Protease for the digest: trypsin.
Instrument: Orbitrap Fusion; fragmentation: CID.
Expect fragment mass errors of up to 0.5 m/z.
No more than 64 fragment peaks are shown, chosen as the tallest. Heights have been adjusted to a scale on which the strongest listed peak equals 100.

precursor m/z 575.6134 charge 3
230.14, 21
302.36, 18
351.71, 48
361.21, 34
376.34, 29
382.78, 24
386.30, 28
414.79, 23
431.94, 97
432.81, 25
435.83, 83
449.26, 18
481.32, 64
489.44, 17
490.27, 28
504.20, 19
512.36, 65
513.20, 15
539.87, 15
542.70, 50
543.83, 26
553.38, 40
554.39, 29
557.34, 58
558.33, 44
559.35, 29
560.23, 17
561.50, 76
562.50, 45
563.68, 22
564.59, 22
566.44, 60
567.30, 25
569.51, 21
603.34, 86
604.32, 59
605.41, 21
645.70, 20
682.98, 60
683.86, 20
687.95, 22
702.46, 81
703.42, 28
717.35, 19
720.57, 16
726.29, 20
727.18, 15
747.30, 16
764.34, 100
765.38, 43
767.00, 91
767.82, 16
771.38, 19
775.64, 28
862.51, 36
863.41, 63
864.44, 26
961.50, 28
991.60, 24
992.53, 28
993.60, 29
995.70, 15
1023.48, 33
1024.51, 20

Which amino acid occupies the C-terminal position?
The residue is arginine (R).

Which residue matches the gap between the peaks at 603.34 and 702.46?
It works out to 99.12, which fits valine (V) (residue mass 99.07).

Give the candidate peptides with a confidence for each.
(+229.16)-SNTAVC(+57.02)VC(+57.02)NESVR (0.99)

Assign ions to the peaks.
m/z 361.21: y3
m/z 490.27: y4
m/z 604.32: y5
m/z 764.34: y6
m/z 382.78: y6^2
m/z 863.41: y7
m/z 1023.48: y8
m/z 512.36: y8^2
m/z 603.34: b4
m/z 702.46: b5
m/z 862.51: b6
m/z 431.94: b6^2
m/z 961.50: b7
m/z 481.32: b7^2
m/z 561.50: b8^2
m/z 682.98: b10^2
m/z 726.29: b11^2
m/z 747.30: y6-17
m/z 717.35: b11-18^2
m/z 767.00: b12-18^2
m/z 605.41: y5 M+1
m/z 703.42: b5 M+1
m/z 765.38: y6 M+1
m/z 864.44: y7 M+1
m/z 1024.51: y8 M+1